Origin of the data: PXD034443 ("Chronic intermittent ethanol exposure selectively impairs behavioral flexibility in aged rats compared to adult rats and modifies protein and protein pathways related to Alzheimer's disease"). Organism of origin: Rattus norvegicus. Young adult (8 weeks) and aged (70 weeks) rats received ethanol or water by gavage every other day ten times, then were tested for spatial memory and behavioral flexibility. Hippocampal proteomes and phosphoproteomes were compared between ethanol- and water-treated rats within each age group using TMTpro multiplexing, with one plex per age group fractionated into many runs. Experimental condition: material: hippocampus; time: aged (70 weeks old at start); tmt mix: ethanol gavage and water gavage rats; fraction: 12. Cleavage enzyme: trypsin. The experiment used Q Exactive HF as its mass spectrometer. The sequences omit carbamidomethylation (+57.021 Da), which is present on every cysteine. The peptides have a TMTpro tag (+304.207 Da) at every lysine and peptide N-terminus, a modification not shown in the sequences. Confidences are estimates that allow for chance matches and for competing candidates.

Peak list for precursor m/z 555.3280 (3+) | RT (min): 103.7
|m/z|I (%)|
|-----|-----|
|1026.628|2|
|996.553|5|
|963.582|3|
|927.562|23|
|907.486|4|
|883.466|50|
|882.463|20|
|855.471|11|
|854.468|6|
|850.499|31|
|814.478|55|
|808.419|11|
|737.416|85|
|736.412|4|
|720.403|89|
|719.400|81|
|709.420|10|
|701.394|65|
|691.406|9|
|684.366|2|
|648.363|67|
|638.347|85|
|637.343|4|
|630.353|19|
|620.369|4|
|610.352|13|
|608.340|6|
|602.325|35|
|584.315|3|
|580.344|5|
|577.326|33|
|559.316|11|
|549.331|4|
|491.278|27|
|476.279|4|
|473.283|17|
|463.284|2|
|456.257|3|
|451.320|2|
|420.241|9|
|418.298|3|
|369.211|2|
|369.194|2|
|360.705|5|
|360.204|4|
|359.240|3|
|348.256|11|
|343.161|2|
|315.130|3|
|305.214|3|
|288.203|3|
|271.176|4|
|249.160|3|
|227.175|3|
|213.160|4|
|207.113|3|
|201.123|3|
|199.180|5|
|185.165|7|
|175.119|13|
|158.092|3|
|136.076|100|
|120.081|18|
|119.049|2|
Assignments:
y1 175.119
y2 288.203
y3 359.240
y4 473.283
y5 602.325
y6 701.394
y7 814.478
y8 927.562
y9 1026.628
b1 420.241
b2 491.278
b3 638.347
b4 737.416
b5 850.499
b6 963.582
y1-NH3 158.092
y2-NH3 271.176
y4-NH3 456.257
y5-H2O 584.315
y6-NH3 684.366
b4-H2O 719.400
a2 463.284
a3 610.352
a4 709.420
int VI-CO 185.165
int IL-CO 199.180
int VI 213.160
int IL 227.175
int ENA 315.130
int VEN 343.161
immonium F 120.081
cleaved tag 305.214
Plausible peptides:
1. DAFVILVENALR, 99%
Molecular formula: C70[13C]7H127N17[15N]2O21
Precursor mass error: -0.5 ppm
Matched intensity: 55%
Backbone bonds with an ion: 11 of 11
Protein: Choline transporter-like protein 1 (Slc44a1, Q8VII6)
Taxon: Rattus norvegicus
Observed mass: 1662.962 Da
Stretches of unproven order: none